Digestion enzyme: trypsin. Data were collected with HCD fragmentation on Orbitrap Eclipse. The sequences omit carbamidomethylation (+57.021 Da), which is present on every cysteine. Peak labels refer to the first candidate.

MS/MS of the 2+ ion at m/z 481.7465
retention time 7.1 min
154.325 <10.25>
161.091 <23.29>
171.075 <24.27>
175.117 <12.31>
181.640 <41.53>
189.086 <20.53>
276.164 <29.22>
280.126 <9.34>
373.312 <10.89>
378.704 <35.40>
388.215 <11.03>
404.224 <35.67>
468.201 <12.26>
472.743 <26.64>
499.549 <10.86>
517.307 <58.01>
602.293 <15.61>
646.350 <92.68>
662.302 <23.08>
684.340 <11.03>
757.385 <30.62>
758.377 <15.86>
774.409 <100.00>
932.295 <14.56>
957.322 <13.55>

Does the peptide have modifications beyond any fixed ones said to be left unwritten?
No, there is none to report.

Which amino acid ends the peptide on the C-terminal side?
Arginine, symbol R.

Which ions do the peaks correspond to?
161.091 (a2) | 171.075 (b2-H2O) | 175.117 (y1) | 189.086 (b2) | 276.164 (y2) | 378.704 (y6-H2O++) | 404.224 (y3) | 472.743 (p-H2O++) | 517.307 (y4) | 646.350 (y5) | 757.385 (y6-NH3) | 774.409 (y6)

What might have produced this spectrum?
STQELQTR 99%

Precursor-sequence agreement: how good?
The calculated m/z comes out at 481.7487, for an error of -4.6 ppm.

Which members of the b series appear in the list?
b2.

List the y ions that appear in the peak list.
y1, y2, y3, y4, y5 and y6.

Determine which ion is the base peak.
m/z: 774.409 | Ion: y6 | Description: the last 6 residues (QELQTR), charge 1+